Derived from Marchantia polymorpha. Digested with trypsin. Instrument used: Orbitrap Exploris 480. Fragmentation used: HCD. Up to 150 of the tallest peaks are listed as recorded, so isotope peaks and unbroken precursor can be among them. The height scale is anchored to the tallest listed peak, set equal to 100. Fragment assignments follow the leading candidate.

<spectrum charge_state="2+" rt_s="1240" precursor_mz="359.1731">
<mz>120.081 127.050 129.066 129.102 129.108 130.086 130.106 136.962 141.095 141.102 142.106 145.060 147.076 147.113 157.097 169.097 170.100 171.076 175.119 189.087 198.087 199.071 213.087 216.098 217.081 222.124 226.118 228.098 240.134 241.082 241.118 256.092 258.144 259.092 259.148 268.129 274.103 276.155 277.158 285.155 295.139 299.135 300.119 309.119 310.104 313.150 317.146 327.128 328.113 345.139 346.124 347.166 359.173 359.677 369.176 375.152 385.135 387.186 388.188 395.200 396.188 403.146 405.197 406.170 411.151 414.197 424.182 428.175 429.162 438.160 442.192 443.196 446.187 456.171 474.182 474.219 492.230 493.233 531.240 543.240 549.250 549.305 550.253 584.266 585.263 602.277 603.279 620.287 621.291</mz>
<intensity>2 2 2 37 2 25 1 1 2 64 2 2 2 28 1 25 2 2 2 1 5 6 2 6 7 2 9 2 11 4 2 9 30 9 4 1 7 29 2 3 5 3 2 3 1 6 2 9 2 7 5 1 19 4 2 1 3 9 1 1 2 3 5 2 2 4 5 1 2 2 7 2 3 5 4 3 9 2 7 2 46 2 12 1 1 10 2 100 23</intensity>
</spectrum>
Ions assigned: 127.05 -> GS-H2O internal, 129.07 -> AG internal, 129.10 -> y1-H2O+, 130.09 -> y1-NH3+, 130.11 -> y1-H2O+ isotope, 141.10 -> a2+, 142.11 -> a2+ isotope, 145.06 -> GS internal, 147.11 -> y1+, 169.10 -> b2+, 170.10 -> b2+ isotope, 189.09 -> SE-CO internal, 198.09 -> AGS-H2O internal, 199.07 -> SE-H2O internal, 216.10 -> AGS internal, 217.08 -> SE internal, 226.12 -> b3+, 241.08 -> EE-H2O internal, 256.09 -> GSE-H2O internal, 258.14 -> y2-H2O+, 259.09 -> EE internal, 259.15 -> y2-H2O+ isotope, 274.10 -> GSE internal, 276.16 -> y2+, 277.16 -> y2+ isotope, 285.16 -> a4+, 295.14 -> b4-H2O+, 313.15 -> b4+, 328.11 -> SEE-H2O internal, 345.14 -> AGSE internal, 346.12 -> SEE internal, 359.17 -> p++, 359.68 -> p++ isotope, 387.19 -> y3-H2O+, 388.19 -> y3-H2O+ isotope, 403.15 -> GSEE internal, 405.20 -> y3+, 414.20 -> a5+, 424.18 -> b5-H2O+, 442.19 -> b5+, 443.20 -> b5+ isotope, 474.22 -> y4-H2O+, 492.23 -> y4+, 493.23 -> y4+ isotope, 531.24 -> y5-H2O+, 549.25 -> y5+, 550.25 -> y5+ isotope, 602.28 -> y6-H2O+, 603.28 -> y6-H2O+ isotope, 620.29 -> y6+, 621.29 -> y6+ isotope
Likeliest peptide: PAGSEEK - near certain
Modifications: none
Chemical formula: C29H48N8O13
Explained intensity: 88%
Cleavages seen: 6 of 6
Neutral mass: 716.332 Da
Stretches of unproven order: none